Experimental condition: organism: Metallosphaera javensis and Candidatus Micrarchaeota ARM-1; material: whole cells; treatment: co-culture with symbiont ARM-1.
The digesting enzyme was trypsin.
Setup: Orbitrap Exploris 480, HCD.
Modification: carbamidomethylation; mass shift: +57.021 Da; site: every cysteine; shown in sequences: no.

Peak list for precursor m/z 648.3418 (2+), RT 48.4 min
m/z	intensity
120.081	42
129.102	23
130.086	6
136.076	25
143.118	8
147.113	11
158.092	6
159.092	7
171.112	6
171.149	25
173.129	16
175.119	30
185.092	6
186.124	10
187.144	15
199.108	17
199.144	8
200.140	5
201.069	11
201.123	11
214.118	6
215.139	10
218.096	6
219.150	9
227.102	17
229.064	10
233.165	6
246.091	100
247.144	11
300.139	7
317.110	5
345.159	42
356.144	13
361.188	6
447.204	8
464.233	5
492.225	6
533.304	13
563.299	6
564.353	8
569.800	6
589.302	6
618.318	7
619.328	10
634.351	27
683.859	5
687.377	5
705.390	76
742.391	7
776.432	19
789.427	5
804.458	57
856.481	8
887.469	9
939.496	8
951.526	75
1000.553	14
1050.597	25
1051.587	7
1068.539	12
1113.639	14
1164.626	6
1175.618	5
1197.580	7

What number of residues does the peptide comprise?
12 residues in total.

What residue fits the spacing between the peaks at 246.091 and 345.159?
The difference is 99.068, which corresponds to valine (V), residue mass 99.068.

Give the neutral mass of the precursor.
Multiplying (m/z − 1.00728) by 2 gives a neutral mass of 1294.669 Da.

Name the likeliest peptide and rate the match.
MNVFVATGSTLR, probability 0.99

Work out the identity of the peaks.
y1+ +R = 175.119 | y5+ = 533.304 | y6+ +T = 634.351 | y7+ +A = 705.390 | y8+ +V = 804.458 | y9+ +F = 951.526 | y10+ +V = 1050.597 | b2+ +MN = 246.091 | b3+ +V = 345.159 | b4+ +F = 492.225 | y1-NH3+ = 158.092 | y7-H2O+ = 687.377 | b2-NH3+ = 229.064 | a2+ = 218.096 | a4+ = 464.233 | internal-VA-CO = 143.118 | internal-VA = 171.112 | internal-NV-CO = 186.124 | internal-TL-CO = 187.144 | internal-NV = 214.118 | internal-TL = 215.139 | internal-VF-CO = 219.150 | internal-VF = 247.144 | internal-NVF = 361.188 | imm F = 120.081

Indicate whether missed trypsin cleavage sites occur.
None.

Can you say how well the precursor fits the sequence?
The error is -1.0 ppm, given a calculated m/z of 648.3425.

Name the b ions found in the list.
b2, b3 and b4.

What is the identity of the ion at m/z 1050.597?
The ion y10+ gives the peak at m/z 1050.597; it corresponds to the last 10 residues (VFVATGSTLR), charge 1+.